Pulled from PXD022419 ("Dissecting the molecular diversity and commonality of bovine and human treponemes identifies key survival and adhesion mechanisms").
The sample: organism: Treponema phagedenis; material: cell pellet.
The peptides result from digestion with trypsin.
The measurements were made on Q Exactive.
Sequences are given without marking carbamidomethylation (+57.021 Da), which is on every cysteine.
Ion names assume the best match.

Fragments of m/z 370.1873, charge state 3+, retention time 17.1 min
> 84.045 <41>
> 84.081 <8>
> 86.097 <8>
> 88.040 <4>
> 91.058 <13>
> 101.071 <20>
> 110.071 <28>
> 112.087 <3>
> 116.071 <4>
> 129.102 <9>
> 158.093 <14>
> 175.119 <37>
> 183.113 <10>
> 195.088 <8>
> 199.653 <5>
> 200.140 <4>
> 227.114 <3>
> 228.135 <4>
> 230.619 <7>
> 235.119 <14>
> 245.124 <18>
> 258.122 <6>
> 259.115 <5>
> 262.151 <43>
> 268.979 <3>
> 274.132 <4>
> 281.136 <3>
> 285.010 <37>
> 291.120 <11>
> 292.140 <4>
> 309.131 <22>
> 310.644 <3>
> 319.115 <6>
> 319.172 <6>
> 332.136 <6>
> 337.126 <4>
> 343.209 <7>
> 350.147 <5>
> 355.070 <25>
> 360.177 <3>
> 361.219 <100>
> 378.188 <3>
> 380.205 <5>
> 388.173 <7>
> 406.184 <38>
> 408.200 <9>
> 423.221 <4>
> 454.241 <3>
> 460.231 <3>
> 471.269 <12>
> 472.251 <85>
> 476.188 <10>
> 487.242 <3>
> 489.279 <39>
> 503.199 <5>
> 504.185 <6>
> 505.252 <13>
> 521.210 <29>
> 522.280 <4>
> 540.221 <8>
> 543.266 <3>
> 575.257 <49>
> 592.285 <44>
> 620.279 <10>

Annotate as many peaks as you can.
y1 (175.119), y2 (262.151), y3 (361.219), y4 (489.279), y7^2 (380.205), b3 (350.147), b5 (521.210), b6 (620.279), b6^2 (310.644), y1-17 (158.093), y2-17 (245.124), y3-18 (343.209), y4-18 (471.269), y4-17 (472.251), b3-18 (332.136), b5-18 (503.199), b5-17 (504.185), a1 (88.040), a6 (592.285), HG internal (195.088), VQ-28 internal (200.140), VQ internal (228.135), PH internal (235.119), PHG internal (292.140), HGN internal (309.131), PHGN internal (406.184), HGNV internal (408.200), PHGNV internal (505.252), immonium Q-17 (84.045), immonium Q (101.071), immonium H (110.071), immonium R-17 (112.087)

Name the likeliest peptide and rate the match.
  DPHGNVQVSR	99%